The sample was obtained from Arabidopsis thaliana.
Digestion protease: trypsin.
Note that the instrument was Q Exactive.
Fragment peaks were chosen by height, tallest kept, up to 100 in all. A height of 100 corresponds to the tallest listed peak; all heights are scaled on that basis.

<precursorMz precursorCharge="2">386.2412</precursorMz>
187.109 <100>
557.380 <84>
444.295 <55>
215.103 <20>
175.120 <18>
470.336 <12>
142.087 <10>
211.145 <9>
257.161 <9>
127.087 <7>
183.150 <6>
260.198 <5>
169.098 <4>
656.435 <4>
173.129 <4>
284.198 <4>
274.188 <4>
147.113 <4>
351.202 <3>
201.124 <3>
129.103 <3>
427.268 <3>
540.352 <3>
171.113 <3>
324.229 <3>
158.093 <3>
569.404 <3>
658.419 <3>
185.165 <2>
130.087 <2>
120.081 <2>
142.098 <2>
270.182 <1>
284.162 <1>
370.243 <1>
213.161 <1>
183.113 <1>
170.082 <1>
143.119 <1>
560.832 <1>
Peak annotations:
- y1 +R, 175.120
- y2 +V, 274.188
- y4 +GL, 444.295
- y5 +L, 557.380
- b2 +DV, 215.103
- y1-NH3, 158.093
- y2-NH3, 257.161
- y3-NH3, 370.243
- y4-NH3, 427.268
- y5-NH3, 540.352
- a2, 187.109
- internal LG-CO, 143.119
- internal LG, 171.113
- internal VL-CO, 185.165
- internal VL, 213.161
- internal VLG, 270.182
- internal LGL, 284.198
Interpretation: DVLGLVR (good, 95%)
Calculated monoisotopic mass: 770.4650 Da | Error: +3.6 ppm | Backbone bonds with an ion: 4 of 6 | Neutral mass: 770.468 Da